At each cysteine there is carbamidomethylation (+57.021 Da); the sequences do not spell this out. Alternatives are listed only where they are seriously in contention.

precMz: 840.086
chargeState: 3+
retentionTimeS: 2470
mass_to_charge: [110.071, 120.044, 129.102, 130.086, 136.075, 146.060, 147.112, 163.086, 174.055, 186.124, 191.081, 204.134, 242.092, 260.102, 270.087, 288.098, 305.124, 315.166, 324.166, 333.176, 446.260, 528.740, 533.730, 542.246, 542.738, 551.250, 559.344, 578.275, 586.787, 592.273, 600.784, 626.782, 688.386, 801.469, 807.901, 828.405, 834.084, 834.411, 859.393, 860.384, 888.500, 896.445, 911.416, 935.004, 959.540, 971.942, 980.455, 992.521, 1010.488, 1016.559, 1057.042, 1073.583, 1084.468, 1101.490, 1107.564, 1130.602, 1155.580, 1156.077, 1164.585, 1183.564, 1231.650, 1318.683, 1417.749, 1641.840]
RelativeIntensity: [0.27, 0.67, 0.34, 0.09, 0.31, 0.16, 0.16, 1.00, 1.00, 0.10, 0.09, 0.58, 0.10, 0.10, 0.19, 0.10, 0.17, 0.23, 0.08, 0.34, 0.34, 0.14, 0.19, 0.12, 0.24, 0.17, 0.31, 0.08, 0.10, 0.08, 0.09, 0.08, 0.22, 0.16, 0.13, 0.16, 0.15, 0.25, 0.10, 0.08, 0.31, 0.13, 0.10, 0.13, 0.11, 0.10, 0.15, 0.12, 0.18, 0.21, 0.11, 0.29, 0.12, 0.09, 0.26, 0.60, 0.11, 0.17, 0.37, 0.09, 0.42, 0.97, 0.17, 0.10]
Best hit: W[Trp->Kynurenin]NTEDKVSHVSTGGGASLELLEGK
ID confidence: 90%
Modified residues: oxidation to kynurenine on W1 | Elemental formula: C107H172N30O40 | Theoretical neutral mass: 2517.2347 Da | Intensity explained: 73% | Cleavages seen: 21 of 23 | Precursor neutral mass: 2517.236 Da | Order taken from the database: K6-V7, S8-H9
Annotated peaks: 147.112 [y1 +K], 204.134 [y2 +G], 333.176 [y3 +E], 446.260 [y4 +L], 559.344 [y5 +L], 688.386 [y6 +E], 801.469 [y7 +L], 888.500 [y8 +S], 959.540 [y9 +A], 1016.559 [y10 +G], 1073.583 [y11 +G], 1130.602 [y12 +G], 1231.650 [y13 +T], 1318.683 [y14 +S], 1417.749 [y15 +V], 1641.840 [y17 +SH], 935.004 [y19²⁺ +KV], 992.521 [y20²⁺ +D], 1057.042 [y21²⁺ +E], 1107.564 [y22²⁺ +T], 1164.585 [y23²⁺ +N], 305.124 [b2 +W[Trp->Kynurenin]N], 1101.490 [b9], 551.250 [b9²⁺], 600.784 [b10²⁺ +V], 859.393 [b17²⁺], 980.455 [b19²⁺ +LE], 129.102 [y1-H2O], 130.086 [y1-NH3], 186.124 [y2-H2O], 315.166 [y3-H2O], 1155.580 [y23-H2O²⁺], 1156.077 [y23-NH3²⁺], 288.098 [b2-NH3], 860.384 [b7-NH3], 1084.468 [b9-NH3], 542.246 [b9-H2O²⁺], 542.738 [b9-NH3²⁺], 592.273 [b10-NH3²⁺], 971.942 [b19-NH3²⁺], 163.086 [a1], 834.084 [p-H2O³⁺], 834.411 [p-NH3³⁺], 324.166 [internal VSH], 110.071 [imm. H]

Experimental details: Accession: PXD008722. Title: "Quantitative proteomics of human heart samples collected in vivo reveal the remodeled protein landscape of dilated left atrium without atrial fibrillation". The biological source of the sample is Homo sapiens. Tissue homogenized, TCA precipitated, reduced/alkylated, Lys-C/trypsin in-solution digest, C18 SepPak desalting, high-pH reversed-phase prefractionation into 12 fractions; nano-LC C18 1 h gradient, Q Exactive HF, positive ESI, data-dependent Top12 HCD. Sample conditions: material: right atrium biopsy; clinical group: mitral valve regurgitation; fraction: 12. Cleaved with trypsin. Fragmentation: HCD.